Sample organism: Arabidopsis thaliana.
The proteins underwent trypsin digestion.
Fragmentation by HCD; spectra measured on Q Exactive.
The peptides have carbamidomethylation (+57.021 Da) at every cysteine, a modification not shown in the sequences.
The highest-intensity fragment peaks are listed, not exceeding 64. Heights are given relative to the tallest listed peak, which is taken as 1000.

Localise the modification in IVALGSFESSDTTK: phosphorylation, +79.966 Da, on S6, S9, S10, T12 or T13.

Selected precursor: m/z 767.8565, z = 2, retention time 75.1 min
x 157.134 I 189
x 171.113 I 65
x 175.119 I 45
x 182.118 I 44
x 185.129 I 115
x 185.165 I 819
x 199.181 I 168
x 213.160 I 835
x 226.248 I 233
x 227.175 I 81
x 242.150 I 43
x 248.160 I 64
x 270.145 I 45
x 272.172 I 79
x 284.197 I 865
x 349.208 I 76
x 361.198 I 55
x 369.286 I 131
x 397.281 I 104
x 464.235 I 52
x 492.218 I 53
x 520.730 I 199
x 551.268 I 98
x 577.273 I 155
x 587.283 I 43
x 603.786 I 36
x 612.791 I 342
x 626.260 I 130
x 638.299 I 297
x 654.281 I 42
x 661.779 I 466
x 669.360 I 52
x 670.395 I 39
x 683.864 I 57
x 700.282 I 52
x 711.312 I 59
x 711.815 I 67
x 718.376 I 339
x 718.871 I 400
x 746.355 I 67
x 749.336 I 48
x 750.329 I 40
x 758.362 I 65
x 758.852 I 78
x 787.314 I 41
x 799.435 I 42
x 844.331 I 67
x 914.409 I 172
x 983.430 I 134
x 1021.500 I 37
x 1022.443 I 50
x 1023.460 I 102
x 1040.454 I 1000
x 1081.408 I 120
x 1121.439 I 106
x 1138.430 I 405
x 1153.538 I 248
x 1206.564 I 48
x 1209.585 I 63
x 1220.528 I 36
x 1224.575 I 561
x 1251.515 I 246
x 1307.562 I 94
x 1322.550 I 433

The ion evidence from y6 at 638.299 and y8 at 914.409 matches a modified S6 and not a modification on S9. The modification must be on S6, not on S10, to fit y5 at 551.268, y6 at 638.299 and y8 at 914.409. When tested against y5 at 551.268, y6 at 638.299 and y8 at 914.409, the placement at S6 holds and the placement at T12 does not. The site of modification is S6; the peptide is IVALGS(ph)FESSDTTK.

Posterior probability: 99%
Peak identities: [(157.134, "int AL-CO"), (171.113, "int VA"), (185.129, "int AL"), (185.165, "a2"), (213.160, "b2"), (242.150, "int ALG"), (248.160, "y2"), (284.197, "b3"), (349.208, "y3"), (369.286, "a4"), (397.281, "b4"), (464.235, "y4"), (492.218, "y9-H3PO4 2+"), (520.730, "y10-H3PO4 2+"), (551.268, "y5"), (577.273, "y11-H3PO4 2+"), (612.791, "y12-H3PO4 2+"), (626.260, "y11 2+"), (638.299, "y6"), (661.779, "y12 2+"), (670.395, "b7-H3PO4"), (711.312, "y13 2+"), (711.815, "y13 2+ isotope"), (718.871, "p-H3PO4 2+"), (749.336, "y7-H2O"), (758.852, "p-H2O 2+"), (799.435, "b8-H3PO4"), (914.409, "y8"), (983.430, "y9-H3PO4"), (1040.454, "y10-H3PO4"), (1081.408, "y9"), (1138.430, "y10"), (1153.538, "y11-H3PO4"), (1224.575, "y12-H3PO4"), (1251.515, "y11"), (1322.550, "y12")]